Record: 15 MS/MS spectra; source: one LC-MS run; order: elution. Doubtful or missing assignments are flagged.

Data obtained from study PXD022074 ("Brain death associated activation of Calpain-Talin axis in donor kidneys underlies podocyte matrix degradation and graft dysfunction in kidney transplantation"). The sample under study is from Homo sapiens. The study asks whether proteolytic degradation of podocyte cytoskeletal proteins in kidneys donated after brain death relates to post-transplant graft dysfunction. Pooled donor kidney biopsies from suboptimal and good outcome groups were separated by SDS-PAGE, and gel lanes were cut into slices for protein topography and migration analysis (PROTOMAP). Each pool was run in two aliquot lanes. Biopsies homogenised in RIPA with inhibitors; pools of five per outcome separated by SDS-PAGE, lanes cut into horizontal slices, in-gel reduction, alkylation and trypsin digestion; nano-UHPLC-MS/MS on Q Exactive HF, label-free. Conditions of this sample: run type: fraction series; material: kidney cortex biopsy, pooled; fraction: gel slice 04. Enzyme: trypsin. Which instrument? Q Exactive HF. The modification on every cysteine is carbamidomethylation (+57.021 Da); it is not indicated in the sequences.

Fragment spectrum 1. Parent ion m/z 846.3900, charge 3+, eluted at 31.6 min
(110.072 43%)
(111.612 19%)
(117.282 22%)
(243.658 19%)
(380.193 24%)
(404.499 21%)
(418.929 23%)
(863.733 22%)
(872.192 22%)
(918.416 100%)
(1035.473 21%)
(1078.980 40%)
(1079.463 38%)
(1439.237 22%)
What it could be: {"LEHSSFPEGPGPGSGDEANGPRGER at M+1": "low, 60%"}
Peak labels: 918.416 y19^2, 110.072 imm(H), 1078.980 y22^2, 1079.463 b22-H2O^2, 380.193 b3, 1035.473 y21^2

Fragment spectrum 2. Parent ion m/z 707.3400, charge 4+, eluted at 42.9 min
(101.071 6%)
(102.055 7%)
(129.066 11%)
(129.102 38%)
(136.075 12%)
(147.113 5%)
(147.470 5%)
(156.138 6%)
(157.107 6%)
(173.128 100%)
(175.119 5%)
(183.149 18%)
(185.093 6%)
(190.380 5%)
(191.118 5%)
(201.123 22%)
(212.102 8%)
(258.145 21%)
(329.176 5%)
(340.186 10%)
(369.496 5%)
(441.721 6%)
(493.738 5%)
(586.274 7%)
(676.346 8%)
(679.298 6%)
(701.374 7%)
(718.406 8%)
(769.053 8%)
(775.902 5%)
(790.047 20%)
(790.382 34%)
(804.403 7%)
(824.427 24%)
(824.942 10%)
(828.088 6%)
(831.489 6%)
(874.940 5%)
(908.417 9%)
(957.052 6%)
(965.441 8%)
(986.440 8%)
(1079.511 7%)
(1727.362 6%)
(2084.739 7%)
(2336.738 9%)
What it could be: {"SLGAEPLEVDLKESGEGQGGYAKEM[Oxidation]SK at M+1": "high, 90%"}
Mods: oxidation on M25; Molecular formula: C119H193N31O46S; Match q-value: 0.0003; Order not fixed by the main ion series: S1-L2, P6-L7, E8-V9, D10-S14, G15-E16, G17-Q18, G19-S26
Peak labels: 173.128 a2, 129.102 y1-H2O, 790.382 y22^3+i, 201.123 b2, 258.145 b3, 790.047 y22^3, 136.075 imm(Y), 129.066 GA internal, 340.186 EPL internal, 965.441 y18^2, 102.055 imm(E), 586.274 y11^2, 1079.511 y20^2, 101.071 imm(Q), 679.298 y13^2, 147.113 y1, 493.738 y9^2, 329.176 b4

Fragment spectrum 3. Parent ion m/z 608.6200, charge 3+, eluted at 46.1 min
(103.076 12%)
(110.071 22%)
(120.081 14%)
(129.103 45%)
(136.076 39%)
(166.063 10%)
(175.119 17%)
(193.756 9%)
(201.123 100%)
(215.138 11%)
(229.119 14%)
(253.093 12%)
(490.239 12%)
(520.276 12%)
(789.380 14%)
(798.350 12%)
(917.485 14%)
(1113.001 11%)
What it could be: {"DLYDDHFKAVESMPR at M+1": "high, 90%"}
Mods: none; Molecular formula: C80H119N21O26S; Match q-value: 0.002; Order not fixed by the main ion series: D1-L2, Y3-F7, A9-E11, S12-P14
Peak labels: 201.123 a2, 136.076 imm(Y), 110.071 imm(H), 175.119 y1, 917.485 y8, 120.081 imm(F), 229.119 b2, 789.380 y7, 490.239 y4, 253.093 DH internal

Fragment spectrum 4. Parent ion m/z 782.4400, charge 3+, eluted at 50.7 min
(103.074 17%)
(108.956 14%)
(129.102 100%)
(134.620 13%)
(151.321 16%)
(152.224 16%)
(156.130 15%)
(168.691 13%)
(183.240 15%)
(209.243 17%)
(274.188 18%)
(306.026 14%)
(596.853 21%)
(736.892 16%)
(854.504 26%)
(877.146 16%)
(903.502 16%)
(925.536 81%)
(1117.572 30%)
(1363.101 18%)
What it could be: {"ARVLQSFTVDSSKAGLAPLEVR at M+1": "low, 60%"}
Peak labels: 925.536 y9, 854.504 y8, 274.188 y2, 903.502 b8, 736.892 b14-H2O^2

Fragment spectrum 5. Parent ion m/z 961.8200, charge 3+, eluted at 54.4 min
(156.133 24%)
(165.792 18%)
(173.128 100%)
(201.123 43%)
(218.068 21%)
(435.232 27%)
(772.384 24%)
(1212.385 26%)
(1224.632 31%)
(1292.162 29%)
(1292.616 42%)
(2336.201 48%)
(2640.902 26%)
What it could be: {"TVVSLTQEQKFEHMYAQSLQVPYR at M+1": "very low, 20%", "TVVSLTQ[Deamidated]EQKFEHMYAQSLQVPYR": "very low, 20%", "TVVSLTQEQ[Deamidated]KFEHMYAQSLQVPYR": "very low, 20%"}
Peak labels for the leading candidate: 173.128 a2, 201.123 b2, 1224.632 y10, 1292.162 y21^2, 435.232 y3

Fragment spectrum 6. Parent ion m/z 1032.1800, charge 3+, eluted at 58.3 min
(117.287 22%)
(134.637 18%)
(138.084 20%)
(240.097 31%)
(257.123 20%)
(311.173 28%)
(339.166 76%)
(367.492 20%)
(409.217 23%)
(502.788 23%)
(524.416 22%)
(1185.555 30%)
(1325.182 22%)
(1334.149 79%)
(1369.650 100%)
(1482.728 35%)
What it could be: {"QQVAPTDDETGKELVLALYDYQEKSPR at M+1": "low, 55%"}
Peak labels: 1369.650 y11, 1334.149 y23^2, 339.166 b3-NH3, 240.097 b2-NH3, 1185.555 y9, 409.217 b4-H2O, 1325.182 y23-H2O^2, 257.123 b2

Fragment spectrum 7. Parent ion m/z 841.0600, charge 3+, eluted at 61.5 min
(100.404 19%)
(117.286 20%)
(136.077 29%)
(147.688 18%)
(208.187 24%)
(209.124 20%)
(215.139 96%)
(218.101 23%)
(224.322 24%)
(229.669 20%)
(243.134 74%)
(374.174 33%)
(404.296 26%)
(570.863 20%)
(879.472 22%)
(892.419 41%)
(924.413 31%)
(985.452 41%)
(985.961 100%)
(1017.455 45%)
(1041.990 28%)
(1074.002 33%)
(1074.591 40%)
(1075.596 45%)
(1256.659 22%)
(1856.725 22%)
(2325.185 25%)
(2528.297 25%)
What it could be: {"ELMLWM[Oxidation]DEVNLQMDAQERPR at M+1": "low, 45%", "ELMLWMDEVNLQM[Oxidation]DAQERPR at M+1": "very low, 10%"}
Peak labels for the leading candidate: 215.139 a2, 243.134 b2, 1017.455 y16^2, 892.419 y15-CH4SO^2, 985.452 y8-NH3, 1074.002 y17^2, 374.174 b3, 924.413 y15^2

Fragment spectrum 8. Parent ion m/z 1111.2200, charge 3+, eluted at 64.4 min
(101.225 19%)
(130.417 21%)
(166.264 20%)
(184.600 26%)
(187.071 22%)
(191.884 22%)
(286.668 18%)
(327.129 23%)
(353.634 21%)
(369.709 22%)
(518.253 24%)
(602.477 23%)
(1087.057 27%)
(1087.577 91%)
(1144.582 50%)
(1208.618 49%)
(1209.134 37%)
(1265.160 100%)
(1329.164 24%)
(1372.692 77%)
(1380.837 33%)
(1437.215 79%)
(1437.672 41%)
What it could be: {"DAASLESQLQDTQELLQEETRQKLNLSSR at M+1": "low, 60%"}
Peak labels: 1265.160 y21^2, 1437.215 y24^2, 1372.692 y23^2, 1144.582 y19^2, 1208.618 y20^2, 1087.057 y18^2, 1329.164 y22^2, 327.129 b4-H2O, 187.071 b2

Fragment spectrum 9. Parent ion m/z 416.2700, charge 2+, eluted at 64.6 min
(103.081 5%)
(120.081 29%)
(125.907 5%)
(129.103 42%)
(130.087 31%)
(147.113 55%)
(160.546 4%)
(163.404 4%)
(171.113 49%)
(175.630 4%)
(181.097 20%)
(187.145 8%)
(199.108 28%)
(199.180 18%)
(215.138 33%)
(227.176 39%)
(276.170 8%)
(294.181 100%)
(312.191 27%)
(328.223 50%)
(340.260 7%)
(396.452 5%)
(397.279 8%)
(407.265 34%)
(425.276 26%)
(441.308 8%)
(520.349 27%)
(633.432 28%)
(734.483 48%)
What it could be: {"[Delta:H(2)C(2)]-TALLIFK": "high, 90%"}
Mods: an acetaldehyde adduct on the N-terminus; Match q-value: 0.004; Order not fixed by the main ion series: T1-A2
Peak labels: 294.181 y2, 147.113 y1, 171.113 a2, 129.103 y1-H2O, 227.176 LL internal, 407.265 y3, 130.087 y1-NH3, 120.081 imm(F), 199.108 b2, 633.432 y5, 312.191 b3, 520.349 y4, 425.276 b4, 181.097 b2-H2O, 199.180 LL-CO internal, 276.170 y2-H2O, 397.279 a4, 340.260 LLI internal

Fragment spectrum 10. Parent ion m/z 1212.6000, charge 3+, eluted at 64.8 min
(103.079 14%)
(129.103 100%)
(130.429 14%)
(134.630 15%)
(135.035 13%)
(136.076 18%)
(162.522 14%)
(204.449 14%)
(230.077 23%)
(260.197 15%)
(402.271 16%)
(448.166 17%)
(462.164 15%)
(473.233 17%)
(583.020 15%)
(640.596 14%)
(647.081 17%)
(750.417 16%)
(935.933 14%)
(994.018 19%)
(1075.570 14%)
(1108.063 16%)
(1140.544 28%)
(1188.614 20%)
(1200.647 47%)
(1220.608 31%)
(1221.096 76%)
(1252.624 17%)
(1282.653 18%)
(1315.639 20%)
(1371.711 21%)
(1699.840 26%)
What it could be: {"DTKQAEAFLNNQEYVLAHTEMPTTLEGAEAAIK at M+2": "low, 55%"}
Peak labels: 129.103 y1-H2O, 1200.647 y12, 1315.639 y24^2, 136.076 imm(Y), 473.233 b4, 402.271 y4, 260.197 y2

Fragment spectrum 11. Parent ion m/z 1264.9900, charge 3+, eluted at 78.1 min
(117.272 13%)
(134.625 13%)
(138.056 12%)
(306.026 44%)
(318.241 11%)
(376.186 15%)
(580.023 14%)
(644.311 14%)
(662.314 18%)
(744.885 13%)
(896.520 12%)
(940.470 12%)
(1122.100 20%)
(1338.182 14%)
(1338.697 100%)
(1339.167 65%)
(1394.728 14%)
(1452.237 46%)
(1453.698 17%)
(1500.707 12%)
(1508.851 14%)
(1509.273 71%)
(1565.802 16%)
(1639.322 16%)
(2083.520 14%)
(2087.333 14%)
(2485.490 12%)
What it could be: {"LGSAADFLLDISETDLSSLTASIKAPSGRDEPCLLK at M+2": "low, 60%"}
Peak labels: 1452.237 y27^2, 1122.100 y21^2, 662.314 b7, 1394.728 y26^2, 1338.182 y25^2

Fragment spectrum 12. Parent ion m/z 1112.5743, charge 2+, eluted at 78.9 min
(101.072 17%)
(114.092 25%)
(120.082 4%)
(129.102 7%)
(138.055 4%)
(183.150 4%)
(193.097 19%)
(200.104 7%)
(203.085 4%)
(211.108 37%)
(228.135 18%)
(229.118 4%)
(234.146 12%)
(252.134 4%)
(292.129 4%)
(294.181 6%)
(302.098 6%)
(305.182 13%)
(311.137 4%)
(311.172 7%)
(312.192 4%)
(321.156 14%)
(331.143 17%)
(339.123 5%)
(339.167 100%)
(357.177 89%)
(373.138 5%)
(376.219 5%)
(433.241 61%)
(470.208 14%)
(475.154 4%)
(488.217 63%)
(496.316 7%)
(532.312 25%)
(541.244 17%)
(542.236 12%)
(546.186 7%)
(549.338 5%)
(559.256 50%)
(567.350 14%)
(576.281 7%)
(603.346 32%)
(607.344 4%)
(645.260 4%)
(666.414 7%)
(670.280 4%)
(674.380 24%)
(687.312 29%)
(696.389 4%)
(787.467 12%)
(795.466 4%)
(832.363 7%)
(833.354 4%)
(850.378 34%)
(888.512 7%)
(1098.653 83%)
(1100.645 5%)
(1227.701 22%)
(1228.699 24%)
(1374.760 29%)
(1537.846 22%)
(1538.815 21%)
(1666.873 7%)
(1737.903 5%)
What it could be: {"[Acetyl]-VSQMAQYFEPLTLAAVGAASK": "high, 90%"}
Mods: acetylation on the N-terminus; Molecular formula: C100H158N24O31S; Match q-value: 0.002; Order not fixed by the main ion series: V1-S2, P10-L11, S20-K21
Peak labels: 339.167 b3-H2O, 357.177 b3, 1098.653 y12, 488.217 b4, 433.241 y5, 559.256 b5, 211.108 b2-H2O, 850.378 b7, 603.346 y7, 687.312 b6, 1374.760 y14, 114.092 a1, 532.312 y6, 1228.699 y13+i, 674.380 y8, 1227.701 y13, 228.135 AVG internal, 331.143 QMA internal, 101.072 imm(Q), 541.244 b5-H2O, 470.208 b4-H2O, 567.350 PLTLAA internal, 305.182 y3, 787.467 y9, 234.146 y2, 200.104 AQ internal, 888.512 y10, 496.316 PLTLA internal, 129.102 y1-H2O, 832.363 b7-H2O, 294.181 PLT-H2O internal, 376.219 y4, 229.118 b2, 833.354 b7-NH3, 311.137 YF internal, 203.085 MA internal, 292.129 QY internal, 120.082 imm(F), 670.280 b6-NH3, 312.192 PLT internal

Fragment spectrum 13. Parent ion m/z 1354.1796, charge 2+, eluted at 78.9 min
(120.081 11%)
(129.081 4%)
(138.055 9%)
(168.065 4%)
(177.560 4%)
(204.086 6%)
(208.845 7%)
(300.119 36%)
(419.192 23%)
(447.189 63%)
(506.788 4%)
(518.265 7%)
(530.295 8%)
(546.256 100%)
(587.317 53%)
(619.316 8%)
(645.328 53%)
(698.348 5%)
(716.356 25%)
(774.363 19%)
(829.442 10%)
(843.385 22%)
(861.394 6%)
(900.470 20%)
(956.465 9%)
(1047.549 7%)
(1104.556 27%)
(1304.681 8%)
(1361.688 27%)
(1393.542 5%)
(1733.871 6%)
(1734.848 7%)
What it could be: {"[Delta:H(2)C(2)]-SADFVVESIGSEVGSLGFAIEGPSQAK": "high, 90%"}
Mods: an acetaldehyde adduct on the N-terminus; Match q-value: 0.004; Order not fixed by the main ion series: S1-D3, G10-V13, S15-L16, P23-K27
Peak labels: 546.256 b5, 447.189 b4, 587.317 y6, 645.328 b6, 300.119 b3, 1361.688 y14, 1104.556 y11, 716.356 y7, 419.192 a4, 843.385 b8-H2O, 900.470 y9, 774.363 b7, 120.081 imm(F), 829.442 y8, 956.465 b9-H2O, 1304.681 y13, 530.295 y5, 1047.549 y10, 861.394 b8, 1733.871 y18, 698.348 y7-H2O

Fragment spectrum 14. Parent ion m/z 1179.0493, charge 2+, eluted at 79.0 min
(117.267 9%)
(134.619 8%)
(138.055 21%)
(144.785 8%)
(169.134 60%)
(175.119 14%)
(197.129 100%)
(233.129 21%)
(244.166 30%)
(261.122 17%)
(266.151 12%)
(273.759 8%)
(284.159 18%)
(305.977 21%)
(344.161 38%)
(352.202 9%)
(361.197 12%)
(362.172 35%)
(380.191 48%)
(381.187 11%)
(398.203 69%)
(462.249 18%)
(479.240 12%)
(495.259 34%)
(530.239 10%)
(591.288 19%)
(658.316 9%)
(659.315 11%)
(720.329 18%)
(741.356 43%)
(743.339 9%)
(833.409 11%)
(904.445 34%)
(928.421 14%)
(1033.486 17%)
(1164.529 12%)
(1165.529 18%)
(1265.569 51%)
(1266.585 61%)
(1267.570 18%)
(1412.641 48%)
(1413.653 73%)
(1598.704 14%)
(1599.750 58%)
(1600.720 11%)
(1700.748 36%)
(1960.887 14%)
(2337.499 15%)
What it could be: {"[Delta:H(2)C(2)]-VASNPYTWFTMEALEETWR": "high, 90%"}
Mods: an acetaldehyde adduct on the N-terminus; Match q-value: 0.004; Order not fixed by the main ion series: V1-A2
Peak labels: 197.129 b2, 1413.653 y11+i, 398.203 b4, 169.134 a2, 1265.569 y10, 1412.641 y11, 380.191 b4-H2O, 741.356 b7-H2O, 344.161 PYT-H2O internal, 362.172 PYT internal, 495.259 b5, 904.445 y7, 233.129 PY-CO internal, 591.288 y4, 462.249 y3, 284.159 b3, 720.329 y5, 1033.486 y8, 261.122 PY internal, 175.119 y1, 928.421 b8-NH3, 1598.704 y12, 266.151 b3-H2O, 361.197 y2, 1164.529 y9, 833.409 y6, 658.316 b6

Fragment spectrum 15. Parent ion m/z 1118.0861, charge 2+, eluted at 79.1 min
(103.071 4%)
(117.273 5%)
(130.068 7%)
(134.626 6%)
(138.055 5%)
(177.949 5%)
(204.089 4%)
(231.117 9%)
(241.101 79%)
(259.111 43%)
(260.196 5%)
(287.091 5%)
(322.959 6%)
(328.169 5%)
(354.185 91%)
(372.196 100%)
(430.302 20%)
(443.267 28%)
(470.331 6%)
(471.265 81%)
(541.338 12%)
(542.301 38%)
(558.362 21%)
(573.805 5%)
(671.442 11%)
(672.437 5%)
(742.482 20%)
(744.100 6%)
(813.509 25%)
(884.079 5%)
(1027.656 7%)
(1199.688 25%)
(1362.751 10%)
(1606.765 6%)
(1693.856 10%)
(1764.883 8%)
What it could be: {"[Delta:H(2)C(2)]-MTLVASEDYGDTLAAIQGLLK": "high, 90%"}
Mods: an acetaldehyde adduct on the N-terminus; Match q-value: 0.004; Order not fixed by the main ion series: M1-T2, S6-D8, G10-D11, T12-L13, G18-L19, L20-K21
Peak labels: 372.196 b3, 354.185 b3-H2O, 471.265 b4, 241.101 b2-H2O, 259.111 b2, 542.301 b5, 443.267 a4, 813.509 y8, 1199.688 y12, 558.362 y5, 742.482 y7, 430.302 y4, 541.338 y5-NH3, 671.442 y6, 1693.856 y16, 1362.751 y13, 231.117 a2, 1764.883 y17, 1027.656 y10, 130.068 a1, 260.196 y2